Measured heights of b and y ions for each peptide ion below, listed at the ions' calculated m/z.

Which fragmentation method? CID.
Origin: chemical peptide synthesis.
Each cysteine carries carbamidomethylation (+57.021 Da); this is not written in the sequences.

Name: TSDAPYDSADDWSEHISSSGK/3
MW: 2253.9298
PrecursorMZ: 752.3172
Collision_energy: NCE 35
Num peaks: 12
304.114 4 b3
375.151 5 b4
559.267 1 y10^2
616.781 2 y11^2
674.294 2 y12^2
810.842 3 y15^2
892.374 5 y16^2
931.448 2 y9
940.900 100 y17^2
976.419 16 y18^2
1033.932 36 y19^2
1077.448 3 y20^2

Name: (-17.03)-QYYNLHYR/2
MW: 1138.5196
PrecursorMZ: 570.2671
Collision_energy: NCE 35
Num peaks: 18
175.119 7 y1
275.103 1 b2
294.666 7 y4^2
338.182 59 y2
351.688 9 y5^2
401.680 6 b6^2
433.219 23 y6^2
438.166 14 b3
475.241 100 y3
483.211 1 b7^2
514.751 3 y7^2
552.209 49 b4
588.325 40 y4
665.293 25 b5
702.368 17 y5
802.352 23 b6
865.432 2 y6
965.415 6 b7

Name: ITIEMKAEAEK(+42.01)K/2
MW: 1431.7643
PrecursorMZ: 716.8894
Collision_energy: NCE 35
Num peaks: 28
215.139 4 b2
317.218 60 y2
328.223 5 b3
359.193 2 y6^2
394.223 2 b7^2
423.240 4 y7^2
446.261 9 y3
457.266 31 b4
488.760 23 y8^2
494.263 1 b9^2
517.298 51 y4
553.282 16 y9^2
558.784 3 b10^2
588.306 15 b5
609.824 100 y10^2
643.837 8 b11^2
646.341 35 y5
660.347 84 y11^2
787.438 20 b7
845.473 72 y7
916.481 32 b8
976.513 81 y8
987.518 14 b9
1105.556 49 y9
1116.561 43 b10
1218.640 26 y10
1286.666 26 b11
1319.688 2 y11

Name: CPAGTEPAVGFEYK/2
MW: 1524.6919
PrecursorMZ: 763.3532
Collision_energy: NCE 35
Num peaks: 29
258.091 2 b2
310.176 10 y2
329.128 17 b3
386.149 5 b4
439.219 4 y3
455.737 4 y8^2
487.197 5 b5
520.258 1 y9^2
570.782 1 y10^2
586.287 4 y4
599.293 7 y11^2
616.240 22 b6
634.812 4 y12^2
643.309 32 y5
683.338 14 y13^2
713.292 2 b7
742.377 17 y6
784.329 3 b8
813.414 4 y7
883.398 11 b9
910.467 100 y8
940.419 2 b10
1039.510 27 y9
1087.488 4 b11
1140.557 16 y10
1197.579 36 y11
1216.530 11 b12
1268.616 13 y12
1379.594 3 b13

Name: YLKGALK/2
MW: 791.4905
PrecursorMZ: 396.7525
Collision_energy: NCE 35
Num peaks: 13
147.113 11 y1
258.679 5 y5^2
260.197 3 y2
277.155 16 b2
315.221 13 y6^2
331.234 3 y3
388.255 66 y4
405.250 2 b3
462.271 1 b4
516.350 100 y5
533.308 7 b5
629.434 19 y6
646.392 26 b6

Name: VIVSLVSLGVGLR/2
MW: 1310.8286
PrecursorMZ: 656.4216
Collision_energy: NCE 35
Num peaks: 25
213.160 5 b2
288.203 21 y2
312.228 3 b3
345.224 50 y3
399.260 5 b4
400.753 2 y8^2
444.293 35 y4
500.811 2 y10^2
501.314 100 y5
512.344 22 b5
550.345 12 y11^2
606.887 2 y12^2
611.413 35 b6
614.398 28 y6
698.445 12 b7
701.430 59 y7
800.499 66 y8
811.529 27 b8
868.550 24 b9
913.583 9 y9
967.619 33 b10
1000.615 19 y10
1024.640 24 b11
1099.683 19 y11
1137.724 13 b12

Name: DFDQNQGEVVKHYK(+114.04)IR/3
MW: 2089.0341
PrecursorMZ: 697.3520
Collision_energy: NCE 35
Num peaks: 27
263.103 26 b2
288.203 5 y2
378.130 21 b3
415.735 35 y5^2
479.783 11 y6^2
506.188 9 b4
529.317 18 y7^2
530.341 21 y3
578.851 21 y8^2
620.231 11 b5
630.796 7 b11^2
643.372 7 y9^2
671.883 72 y10^2
693.404 7 y4
735.912 53 y11^2
748.290 9 b6
780.857 11 b13^2
792.934 79 y12^2
830.463 30 y5
856.963 96 y13^2
901.926 4 b14^2
914.477 100 y14^2
934.354 4 b8
958.558 12 y6
1033.422 2 b9
1057.626 4 y7
1132.491 2 b10